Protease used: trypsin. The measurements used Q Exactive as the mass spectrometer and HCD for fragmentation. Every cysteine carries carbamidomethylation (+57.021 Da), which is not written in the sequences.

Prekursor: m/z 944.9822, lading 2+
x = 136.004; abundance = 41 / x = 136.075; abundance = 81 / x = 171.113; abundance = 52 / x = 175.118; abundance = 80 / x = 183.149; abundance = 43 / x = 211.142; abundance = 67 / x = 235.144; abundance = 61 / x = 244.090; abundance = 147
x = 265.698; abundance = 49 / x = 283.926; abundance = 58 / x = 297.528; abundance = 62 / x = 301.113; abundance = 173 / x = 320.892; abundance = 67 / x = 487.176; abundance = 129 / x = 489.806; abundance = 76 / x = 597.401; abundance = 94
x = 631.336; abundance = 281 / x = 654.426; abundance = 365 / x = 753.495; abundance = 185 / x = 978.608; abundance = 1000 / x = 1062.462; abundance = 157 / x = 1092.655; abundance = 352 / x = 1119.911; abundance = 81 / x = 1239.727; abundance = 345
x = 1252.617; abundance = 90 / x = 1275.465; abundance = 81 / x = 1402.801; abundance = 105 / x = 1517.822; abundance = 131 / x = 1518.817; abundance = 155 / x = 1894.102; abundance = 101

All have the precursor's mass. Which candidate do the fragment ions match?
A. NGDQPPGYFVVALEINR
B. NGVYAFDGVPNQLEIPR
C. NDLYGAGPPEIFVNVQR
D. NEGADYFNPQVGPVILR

Answer: D

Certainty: 0.99
Fragment ions: imm(Y) at 136.075, y1 at 175.118, b2 at 244.090, b3 at 301.113, b5 at 487.176, y9^2 at 489.806, y5 at 597.401, y6 at 654.426, y7 at 753.495, y9 at 978.608, y10 at 1092.655, y11 at 1239.727, y13 at 1517.822, y13 13C at 1518.817